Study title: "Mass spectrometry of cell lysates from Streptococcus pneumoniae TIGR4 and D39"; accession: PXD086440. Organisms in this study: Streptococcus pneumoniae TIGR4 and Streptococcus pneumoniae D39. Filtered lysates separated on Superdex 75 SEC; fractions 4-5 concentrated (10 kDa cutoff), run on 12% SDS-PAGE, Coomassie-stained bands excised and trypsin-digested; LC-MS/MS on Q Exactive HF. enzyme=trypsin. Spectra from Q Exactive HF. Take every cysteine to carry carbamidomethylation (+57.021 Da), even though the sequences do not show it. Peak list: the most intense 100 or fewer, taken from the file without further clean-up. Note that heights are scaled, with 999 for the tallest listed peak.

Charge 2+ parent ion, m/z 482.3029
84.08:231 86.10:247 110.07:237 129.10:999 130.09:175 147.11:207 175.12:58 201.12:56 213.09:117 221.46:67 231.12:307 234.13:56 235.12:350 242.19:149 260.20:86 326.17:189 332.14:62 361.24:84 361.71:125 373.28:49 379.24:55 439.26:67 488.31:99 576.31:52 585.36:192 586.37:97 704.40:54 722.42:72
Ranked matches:
1) LKHPDILK: firm
Modifications: none
Formula: C45H78N12O11
Theoretical neutral mass: 962.5913 Da
Precursor error: -0.1 ppm
Explained intensity: 85%
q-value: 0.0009
From protein: 1,4-beta-N-acetylmuramidase, putative (lytC, A0A0H2ZNC0)
Stretches of unproven order: L1-K2
Labelled peaks:
y1	147.11
y2	260.20
y3	373.28
y4	488.31
y5	585.36
y6	722.42
y6²⁺	361.71
b2	242.19
b3	379.24
b6	704.40
y1-H2O	129.10
y1-NH3	130.09
b3-H2O	361.24
int. PD	213.09
int. HP	235.12
int. PDI	326.17
int. PDIL	439.26
immonium K-NH3	84.08
immonium L/I	86.10
immonium H	110.07
y5 iso1	586.37